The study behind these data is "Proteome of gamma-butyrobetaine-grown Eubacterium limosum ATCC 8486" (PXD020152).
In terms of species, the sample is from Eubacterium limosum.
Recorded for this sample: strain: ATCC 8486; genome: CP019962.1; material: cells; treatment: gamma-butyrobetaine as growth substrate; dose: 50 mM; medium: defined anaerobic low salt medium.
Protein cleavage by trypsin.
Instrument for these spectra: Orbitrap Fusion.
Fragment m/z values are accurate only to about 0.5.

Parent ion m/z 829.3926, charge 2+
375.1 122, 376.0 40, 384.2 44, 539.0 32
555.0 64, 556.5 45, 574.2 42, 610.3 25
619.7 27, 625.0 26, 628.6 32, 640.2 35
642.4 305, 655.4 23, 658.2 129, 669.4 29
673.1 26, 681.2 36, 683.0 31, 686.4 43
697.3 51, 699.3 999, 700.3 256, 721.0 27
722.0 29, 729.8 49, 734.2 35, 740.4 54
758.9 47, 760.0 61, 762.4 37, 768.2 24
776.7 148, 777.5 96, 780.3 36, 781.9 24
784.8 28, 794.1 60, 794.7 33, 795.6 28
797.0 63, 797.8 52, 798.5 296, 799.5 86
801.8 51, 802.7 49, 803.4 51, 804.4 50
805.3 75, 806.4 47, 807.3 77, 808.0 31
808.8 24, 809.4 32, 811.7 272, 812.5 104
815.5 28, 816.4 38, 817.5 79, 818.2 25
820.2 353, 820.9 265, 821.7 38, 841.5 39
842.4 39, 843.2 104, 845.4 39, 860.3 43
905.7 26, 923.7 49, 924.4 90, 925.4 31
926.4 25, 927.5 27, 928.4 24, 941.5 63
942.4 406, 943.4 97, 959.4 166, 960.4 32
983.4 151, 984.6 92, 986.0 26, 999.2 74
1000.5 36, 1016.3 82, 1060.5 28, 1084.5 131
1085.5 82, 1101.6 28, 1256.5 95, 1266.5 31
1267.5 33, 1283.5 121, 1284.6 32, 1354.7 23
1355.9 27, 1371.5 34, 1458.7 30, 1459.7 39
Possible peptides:
1. QASDGDTGQVGPGIAER (high, 99%)
Mods: none | Precursor error: +0.2 ppm | Intensity explained: 55% | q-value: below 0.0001 | Measured neutral mass: 1656.771 Da
Peak identities: 375.1 = y3, 642.4 = y6, 699.3 = y7, 798.5 = y8, 983.4 = y10, 1084.5 = y11, 1256.5 = y13, 1371.5 = y14, 1458.7 = y15, 574.2 = b6, 860.3 = b9, 959.4 = b10, 1016.3 = b11, 1283.5 = b14, 780.3 = y8-H2O, 658.2 = b7-NH3, 843.2 = b9-NH3, 942.4 = b10-NH3, 1266.5 = b14-NH3, 820.2 = precursor-H2O²⁺, 376.0 = y3 iso1, 700.3 = y7 iso1, 799.5 = y8 iso1, 943.4 = b10-NH3 iso1, 960.4 = b10 iso1, 984.6 = y10 iso1, 1085.5 = y11 iso1, 1284.6 = b14 iso1